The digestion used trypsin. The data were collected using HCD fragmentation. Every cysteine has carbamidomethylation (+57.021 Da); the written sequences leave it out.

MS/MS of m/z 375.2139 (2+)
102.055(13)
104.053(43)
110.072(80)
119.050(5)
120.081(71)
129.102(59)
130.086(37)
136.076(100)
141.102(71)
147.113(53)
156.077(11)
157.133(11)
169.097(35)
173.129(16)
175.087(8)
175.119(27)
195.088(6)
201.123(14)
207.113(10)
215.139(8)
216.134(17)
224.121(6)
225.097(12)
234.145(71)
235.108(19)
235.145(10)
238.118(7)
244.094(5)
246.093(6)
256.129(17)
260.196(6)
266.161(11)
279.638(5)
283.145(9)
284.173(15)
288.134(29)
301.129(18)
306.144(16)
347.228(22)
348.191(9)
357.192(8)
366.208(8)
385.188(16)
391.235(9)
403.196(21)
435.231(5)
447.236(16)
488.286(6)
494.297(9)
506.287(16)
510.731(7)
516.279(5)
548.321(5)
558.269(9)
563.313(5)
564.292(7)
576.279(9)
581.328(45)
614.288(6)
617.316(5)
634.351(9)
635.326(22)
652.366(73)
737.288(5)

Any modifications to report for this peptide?
None to report.

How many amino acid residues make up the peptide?
7 residues in total.

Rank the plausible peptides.
PASFISK
Est. probability: 99%

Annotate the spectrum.
652.366 (y6); 234.145 (y2); 120.081 (imm F); 141.102 (a2); 129.102 (y1-H2O); 147.113 (y1); 581.328 (y5); 130.086 (y1-NH3); 169.097 (b2); 288.134 (internal ASF-H2O); 347.228 (y3); 403.196 (b4); 235.108 (internal SF); 256.129 (b3); 216.134 (y2-H2O); 385.188 (b4-H2O); 306.144 (internal ASF); 173.129 (internal IS-CO); 201.123 (internal IS); 207.113 (internal SF-CO); 634.351 (y6-H2O); 494.297 (y4); 348.191 (internal SFI); 366.208 (parent-H2O^2); 238.118 (b3-H2O); 488.286 (a5); 563.313 (y5-H2O); 516.279 (b5)

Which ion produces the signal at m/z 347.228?
The m/z 347.228 peak is y3, meaning the last 3 residues (ISK), charge 1+.

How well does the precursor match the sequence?
Error +1.7 ppm vs. calculated m/z 375.2132.

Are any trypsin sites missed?
No.

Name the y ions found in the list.
y1, y2, y3, y4, y5 and y6.